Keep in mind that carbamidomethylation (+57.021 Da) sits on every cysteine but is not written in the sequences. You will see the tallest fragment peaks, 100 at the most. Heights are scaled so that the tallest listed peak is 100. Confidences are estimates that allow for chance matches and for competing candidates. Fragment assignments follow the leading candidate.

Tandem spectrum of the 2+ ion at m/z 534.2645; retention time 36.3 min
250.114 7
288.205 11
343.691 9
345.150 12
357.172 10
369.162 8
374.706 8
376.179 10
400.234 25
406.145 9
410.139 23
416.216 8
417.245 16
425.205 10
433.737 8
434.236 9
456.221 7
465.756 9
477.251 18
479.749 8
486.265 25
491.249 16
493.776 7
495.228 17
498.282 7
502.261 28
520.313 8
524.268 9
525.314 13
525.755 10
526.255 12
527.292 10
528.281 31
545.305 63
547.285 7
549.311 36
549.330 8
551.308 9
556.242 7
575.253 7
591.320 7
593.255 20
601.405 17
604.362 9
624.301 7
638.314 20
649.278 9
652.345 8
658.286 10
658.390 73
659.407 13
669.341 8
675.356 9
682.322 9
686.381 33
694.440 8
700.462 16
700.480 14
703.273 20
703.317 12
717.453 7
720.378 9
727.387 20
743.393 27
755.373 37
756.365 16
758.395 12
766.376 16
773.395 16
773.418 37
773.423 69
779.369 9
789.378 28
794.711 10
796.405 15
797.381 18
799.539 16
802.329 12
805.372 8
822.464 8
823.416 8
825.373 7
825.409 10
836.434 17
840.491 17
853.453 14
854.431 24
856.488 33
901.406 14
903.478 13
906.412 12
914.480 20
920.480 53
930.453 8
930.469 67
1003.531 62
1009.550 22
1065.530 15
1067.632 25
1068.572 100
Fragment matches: {"288.205": "y2", "417.245": "y3", "545.305": "y4", "658.390": "y5", "773.418": "y6", "920.480": "y7", "410.139": "b3", "527.292": "y4-H2O", "528.281": "y4-NH3", "525.755": "precursor-NH3^2", "526.255": "precursor-NH3^2 13C"}
Best match: M(+15.99)FDIQEIR (99%)
PTMs: oxidation on M1
Error: +2.5 ppm
Cleavages seen: 6 of 7
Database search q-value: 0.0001
Stretches of unproven order: I7-R8

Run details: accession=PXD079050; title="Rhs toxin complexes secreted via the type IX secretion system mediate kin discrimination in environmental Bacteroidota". The sample was sourced from Chryseobacterium nematophagum. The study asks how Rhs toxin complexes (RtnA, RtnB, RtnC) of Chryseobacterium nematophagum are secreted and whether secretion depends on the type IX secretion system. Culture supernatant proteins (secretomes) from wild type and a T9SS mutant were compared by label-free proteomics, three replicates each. The sample: material: culture supernatant (secreted proteins); time: overnight culture; extract: TCA precipitation. Proteolysis: trypsin. The mass spectrometer used for acquisition was timsTOF HT.